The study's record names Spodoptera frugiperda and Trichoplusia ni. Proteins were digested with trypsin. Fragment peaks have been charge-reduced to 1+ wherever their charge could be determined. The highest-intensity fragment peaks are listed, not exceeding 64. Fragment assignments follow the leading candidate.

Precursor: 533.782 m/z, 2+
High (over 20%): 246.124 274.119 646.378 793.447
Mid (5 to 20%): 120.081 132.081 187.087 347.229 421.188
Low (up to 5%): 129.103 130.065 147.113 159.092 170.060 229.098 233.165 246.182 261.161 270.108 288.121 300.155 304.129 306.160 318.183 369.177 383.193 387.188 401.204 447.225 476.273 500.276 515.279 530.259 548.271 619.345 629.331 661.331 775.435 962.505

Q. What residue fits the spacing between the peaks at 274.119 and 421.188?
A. The residue mass of phenylalanine (F) is 147.068, which matches the gap of 147.069.

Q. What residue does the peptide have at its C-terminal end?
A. It is lysine (K).

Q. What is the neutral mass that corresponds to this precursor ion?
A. From (m/z − 1.00728) × 2 we get 1065.549 Da.

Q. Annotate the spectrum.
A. 147.113 = y1 +K; 246.182 = y2 +V; 347.229 = y3 +T; 476.273 = y4 +E; 646.378 = y6 +IG; 793.447 = y7 +F; 274.119 = b2 +SW; 421.188 = b3 +F; 129.103 = y1-H2O; 515.279 = y5-H2O; 775.435 = y7-H2O; 962.505 = y8-NH3; 246.124 = a2; 233.165 = internal FI-CO; 261.161 = internal FI; 270.108 = internal GET-H2O; 288.121 = internal GET; 300.155 = internal IGE; 318.183 = internal FIG; 387.188 = internal GETV; 401.204 = internal IGET; 447.225 = internal FIGE; 120.081 = immonium F; 159.092 = immonium W

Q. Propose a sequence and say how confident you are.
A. SWFIGETVK
How sure: almost certain, 99%

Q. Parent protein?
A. Ribonuclease H2 subunit B (LOC118262317, A0A9R0DUU5, Spodoptera frugiperda), residues 75 to 83 (shared; other genes: 1).

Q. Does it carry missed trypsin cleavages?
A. Count: 0.

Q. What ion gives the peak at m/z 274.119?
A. The peak at m/z 274.119 is b2: the first 2 residues (SW), charge 1+.